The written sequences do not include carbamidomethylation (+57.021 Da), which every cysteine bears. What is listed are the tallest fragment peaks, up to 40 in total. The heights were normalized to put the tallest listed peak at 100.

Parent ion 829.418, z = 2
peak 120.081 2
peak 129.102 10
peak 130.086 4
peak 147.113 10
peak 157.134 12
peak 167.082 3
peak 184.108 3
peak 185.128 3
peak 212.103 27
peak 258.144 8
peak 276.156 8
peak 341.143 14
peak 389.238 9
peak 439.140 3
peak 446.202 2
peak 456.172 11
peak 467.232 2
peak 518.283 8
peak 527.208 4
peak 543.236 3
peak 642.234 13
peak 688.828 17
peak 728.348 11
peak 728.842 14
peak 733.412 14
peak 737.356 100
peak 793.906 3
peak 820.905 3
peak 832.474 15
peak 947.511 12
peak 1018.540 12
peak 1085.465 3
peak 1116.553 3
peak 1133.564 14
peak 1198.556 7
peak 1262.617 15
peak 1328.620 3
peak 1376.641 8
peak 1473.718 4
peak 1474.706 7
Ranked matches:
1. ALPNEDADVSKEIEK | high
Elemental formula: C70H116N18O28
Explained intensity: 93%
Backbone bonds with an ion: 13 of 14
Neutral mass: 1656.821 Da
Peak assignments: y1-H2O = 129.102, y1-NH3 = 130.086, y1 = 147.113, a2 = 157.134, int. PN-CO = 184.108, b2 = 185.128, int. PN = 212.103, y2-H2O = 258.144, y2 = 276.156, int. PNE = 341.143, y3 = 389.238, int. PNED = 456.172, y4 = 518.283, int. PNEDA = 527.208, int. PNEDAD = 642.234, y12 2+ = 688.828, y13-H2O 2+ = 728.348, y13-NH3 2+ = 728.842, y6 = 733.412, y13 2+ = 737.356, y14 2+ = 793.906, prec-NH3 2+ = 820.905, y7 = 832.474, y8 = 947.511, y9 = 1018.540, y10-NH3 = 1116.553, y10 = 1133.564, y11 = 1262.617, y12 = 1376.641, y13 = 1473.718, y13 isotope = 1474.706

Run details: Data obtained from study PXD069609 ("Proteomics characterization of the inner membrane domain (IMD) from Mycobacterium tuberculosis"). The sample under study is from Mycobacterium tuberculosis TBR27. Sample details: material: inner membrane domain fraction; medium: Middlebrook 7H9 with OADC. Digest: trypsin. Mass spectrometer: Q Exactive.